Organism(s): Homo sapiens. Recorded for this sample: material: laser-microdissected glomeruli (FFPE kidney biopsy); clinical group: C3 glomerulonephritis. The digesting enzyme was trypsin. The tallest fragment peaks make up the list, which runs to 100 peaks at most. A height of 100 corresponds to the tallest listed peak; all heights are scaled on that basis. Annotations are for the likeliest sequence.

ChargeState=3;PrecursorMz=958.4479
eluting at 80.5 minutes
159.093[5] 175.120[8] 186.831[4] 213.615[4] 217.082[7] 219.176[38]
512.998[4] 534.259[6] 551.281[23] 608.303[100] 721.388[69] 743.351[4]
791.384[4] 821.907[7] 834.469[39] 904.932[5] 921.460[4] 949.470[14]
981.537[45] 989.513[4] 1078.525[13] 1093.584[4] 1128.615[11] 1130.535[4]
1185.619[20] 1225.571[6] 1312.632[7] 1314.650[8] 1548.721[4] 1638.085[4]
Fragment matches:
- 175.120: y1 +R
- 551.281: y5
- 608.303: y6 +G
- 721.388: y7 +I
- 834.469: y8 +L
- 981.537: y9 +F
- 1128.615: y10 +F
- 1185.619: y11 +G
- 1314.650: y12 +E
- 217.082: b2 +TD
- 949.470: b9
- 1078.525: b10 +E
- 1225.571: b11 +F
- 534.259: y5-17
Possible peptides:
#1 TDLSFGSQIEFSC(cam)SEGFFLIGSTTSR (confident, 99%)
Modified residues: carbamidomethylation on C13
Elemental formula: C126H189N31O44S
Precursor error: -0.2 ppm
Backbone bonds with an ion: 13 of 25
Source protein: C4b-binding protein alpha chain (C4BPA, P04003)
Position in protein: 128-153
Measured neutral mass: 2872.322 Da
Residues the ladder does not order: T1-D2, L3-I9, S12-S14, S22-S25